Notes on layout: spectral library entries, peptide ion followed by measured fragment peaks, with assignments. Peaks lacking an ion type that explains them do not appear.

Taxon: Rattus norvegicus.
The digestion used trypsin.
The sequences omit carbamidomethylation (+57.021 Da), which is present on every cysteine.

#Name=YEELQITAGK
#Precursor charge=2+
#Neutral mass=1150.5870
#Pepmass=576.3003
#ProductMz  Relative intensity  Ion
101.071  7  imm(Q)
102.055  5  imm(E)
129.102  8  y1-H2O
136.076  100  imm(Y)
147.113  5  y1
204.134  13  y2
242.149  8  internal LQ
265.118  32  a2
275.171  9  y3
293.112  18  b2
353.181  5  internal ELQ-H2O
371.192  7  internal ELQ
376.218  15  y4
489.302  9  y5
600.333  7  y6-NH3
859.487  5  y8
Chance of being right: 95%

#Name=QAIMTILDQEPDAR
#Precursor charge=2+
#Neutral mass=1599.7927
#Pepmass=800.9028
#ProductMz  Relative intensity  Ion
172.108  31  a2
175.119  20  y1
182.092  32  b2-H2O
200.103  49  b2
246.156  100  y2
295.175  21  b3-H2O
296.160  24  b3-NH3
313.184  43  b3
458.235  35  y4
715.334  36  y6
830.361  27  y7
943.447  30  y8
1056.527  21  y9
1157.577  32  y10
1288.614  26  y11
Chance of being right: 99%